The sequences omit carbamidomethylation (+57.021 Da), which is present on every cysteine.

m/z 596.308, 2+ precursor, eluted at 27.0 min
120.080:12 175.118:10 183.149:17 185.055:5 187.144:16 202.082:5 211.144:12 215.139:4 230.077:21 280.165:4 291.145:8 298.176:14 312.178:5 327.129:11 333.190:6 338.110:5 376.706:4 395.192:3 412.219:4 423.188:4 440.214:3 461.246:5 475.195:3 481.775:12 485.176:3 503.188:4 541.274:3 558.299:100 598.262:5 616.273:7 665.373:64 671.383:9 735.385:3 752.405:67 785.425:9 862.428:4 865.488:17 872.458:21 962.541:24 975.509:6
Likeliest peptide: DNPLSPE[+14.0157]IHR
ID confidence: strong
Modified residues: methylation on E7 | Chemical formula: C51H82N16O17 | Theoretical neutral mass: 1190.6044 Da | Share of listed intensity explained: 58% | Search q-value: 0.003 | From protein: PKD domain containing protein (Fjoh_0604, A5FMD4) | Stretches of unproven order: D1-N2, P6-I8
Fragment annotation:
mz,ion
175.118,y1
183.149,internal PL-CO
202.082,a2
211.144,internal PL
230.077,b2
280.165,internal PLS-H2O
298.176,internal PLS
312.178,y2
327.129,b3
333.190,y5(2+)
376.706,y6(2+)
412.219,a4
423.188,b4-NH3
440.214,b4
481.775,y8(2+)
665.373,y5
735.385,y6-NH3
752.405,y6
862.428,b8-H2O
865.488,y7
962.541,y8

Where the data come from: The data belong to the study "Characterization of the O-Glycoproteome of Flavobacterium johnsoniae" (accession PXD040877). The sample is from Flavobacterium johnsoniae UW101. The sample: strain: UW101; extract: SDS-PAGE gel bands, trypsin digest. Enzyme: trypsin. The mass spectrometer used for acquisition was Orbitrap Fusion Lumos.